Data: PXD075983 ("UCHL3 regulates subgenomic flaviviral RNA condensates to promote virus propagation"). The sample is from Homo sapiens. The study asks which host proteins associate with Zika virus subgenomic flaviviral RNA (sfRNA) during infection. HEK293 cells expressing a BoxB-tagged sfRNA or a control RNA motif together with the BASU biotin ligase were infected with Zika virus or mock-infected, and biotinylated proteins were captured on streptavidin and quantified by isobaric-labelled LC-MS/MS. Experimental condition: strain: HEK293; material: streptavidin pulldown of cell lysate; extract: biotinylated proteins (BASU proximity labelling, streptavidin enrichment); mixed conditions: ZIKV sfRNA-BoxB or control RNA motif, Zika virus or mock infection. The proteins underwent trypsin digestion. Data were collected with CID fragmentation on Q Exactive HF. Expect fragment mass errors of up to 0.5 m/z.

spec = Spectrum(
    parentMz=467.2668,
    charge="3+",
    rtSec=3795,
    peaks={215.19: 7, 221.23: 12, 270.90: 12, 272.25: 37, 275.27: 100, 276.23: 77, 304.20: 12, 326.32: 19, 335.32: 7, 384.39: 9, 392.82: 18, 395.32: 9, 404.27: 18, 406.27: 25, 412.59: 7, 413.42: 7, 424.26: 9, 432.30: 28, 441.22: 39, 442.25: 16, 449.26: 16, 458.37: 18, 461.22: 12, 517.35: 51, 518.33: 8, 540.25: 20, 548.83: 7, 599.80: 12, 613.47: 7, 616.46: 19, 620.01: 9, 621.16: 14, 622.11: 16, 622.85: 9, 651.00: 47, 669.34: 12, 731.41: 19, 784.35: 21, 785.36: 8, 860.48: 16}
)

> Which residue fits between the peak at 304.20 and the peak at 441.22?
The gap equals 137.02 and corresponds to histidine (H), which has a residue mass of 137.06.

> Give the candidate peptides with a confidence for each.
  (+304.21)-VIVDEVHER (confident)

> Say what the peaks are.
304.20 (y2+), 441.22 (y3+), 221.23 (y3++), 540.25 (y4+), 270.90 (y4++), 669.34 (y5+), 335.32 (y5++), 784.35 (y6+), 392.82 (y6++), 404.27 (b1+), 517.35 (b2+), 616.46 (b3+), 731.41 (b4+), 860.48 (b5+), 548.83 (b7++), 613.47 (b8++), 326.32 (y5-H2O++), 461.22 (prec-H2O+++), 518.33 (b2+ M+1), 785.36 (y6+ M+1)

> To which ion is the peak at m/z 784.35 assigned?
m/z: 784.35 | Ion: y6+ | Description: the last 6 residues (DEVHER), charge 1+

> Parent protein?
3'-5' RNA helicase YTHDC2 (YTHDC2, Q9H6S0), residues 313 to 321; the same sequence is also encoded elsewhere (other genes: 2).

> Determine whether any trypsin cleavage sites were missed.
Zero missed sites.

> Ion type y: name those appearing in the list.
y2, y3, y4, y5 and y6.